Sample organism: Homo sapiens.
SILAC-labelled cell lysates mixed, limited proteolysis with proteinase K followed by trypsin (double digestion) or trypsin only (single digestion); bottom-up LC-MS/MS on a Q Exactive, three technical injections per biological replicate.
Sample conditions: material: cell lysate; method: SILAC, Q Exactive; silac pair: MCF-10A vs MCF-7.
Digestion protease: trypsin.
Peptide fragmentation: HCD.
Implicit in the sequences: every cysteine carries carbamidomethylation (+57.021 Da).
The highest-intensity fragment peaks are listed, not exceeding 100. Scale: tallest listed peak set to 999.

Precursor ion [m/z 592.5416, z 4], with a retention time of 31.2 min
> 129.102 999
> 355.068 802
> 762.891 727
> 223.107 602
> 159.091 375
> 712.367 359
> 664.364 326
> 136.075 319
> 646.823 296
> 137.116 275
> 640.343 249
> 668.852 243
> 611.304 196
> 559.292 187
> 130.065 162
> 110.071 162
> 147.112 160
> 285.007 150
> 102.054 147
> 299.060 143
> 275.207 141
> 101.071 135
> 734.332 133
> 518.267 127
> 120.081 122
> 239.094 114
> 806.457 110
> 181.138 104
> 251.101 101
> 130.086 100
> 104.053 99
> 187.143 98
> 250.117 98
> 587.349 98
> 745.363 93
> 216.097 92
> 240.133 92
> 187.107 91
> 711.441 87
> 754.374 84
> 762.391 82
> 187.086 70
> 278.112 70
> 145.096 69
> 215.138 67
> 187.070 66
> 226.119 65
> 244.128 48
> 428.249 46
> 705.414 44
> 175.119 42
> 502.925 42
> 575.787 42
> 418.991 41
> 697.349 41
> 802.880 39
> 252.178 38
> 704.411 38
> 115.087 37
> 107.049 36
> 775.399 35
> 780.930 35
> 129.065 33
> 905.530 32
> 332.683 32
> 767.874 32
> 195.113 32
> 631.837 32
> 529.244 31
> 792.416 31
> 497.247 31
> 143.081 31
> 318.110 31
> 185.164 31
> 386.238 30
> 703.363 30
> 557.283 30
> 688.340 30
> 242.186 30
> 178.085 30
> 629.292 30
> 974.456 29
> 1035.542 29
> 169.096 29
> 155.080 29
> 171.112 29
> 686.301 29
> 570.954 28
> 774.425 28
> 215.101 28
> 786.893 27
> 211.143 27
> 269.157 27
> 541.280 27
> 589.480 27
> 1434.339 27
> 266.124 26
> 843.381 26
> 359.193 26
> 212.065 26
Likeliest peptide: KLGEMWNNTAADDKQPYEKK at M+1
ID confidence: highly likely
Alternative assignments: none in contention
Mods: none | Chemical formula: C103H160N28O34S | Monoisotopic mass: 2365.1372 Da | Intensity explained: 38% | Source protein: High mobility group protein B1 (HMGB1, P09429) | Location: 128-147 | Observed mass: 2366.137 Da (M+1 peak) | Residues the ladder does not order: K1-L2, G3-E4, D13-K14, P16-E18
Fragment assignments:
immonium Q 101.071
immonium E 102.054
immonium M 104.053
y1-H2O 129.102
y1-NH3 130.086
immonium Y 136.075
y1 147.112
immonium W 159.091
int TAA-H2O 226.119
b2 242.186
int TAA 244.128
y2 275.207
int GEM 318.110
y5²⁺ 332.683
y3-H2O 386.238
b4 428.249
b9-NH3²⁺ 529.244
b5-H2O 541.280
b5 559.292
y9²⁺ 575.787
y10²⁺ 611.304
y11²⁺ 646.823
y5 664.364
y12-H2O²⁺ 688.340
y12²⁺ 697.349
b6 745.363
y13²⁺ 754.374
y6-NH3 775.399
y6 792.416
y14-NH3²⁺ 802.880
b15-NH3²⁺ 843.381
y8 1035.542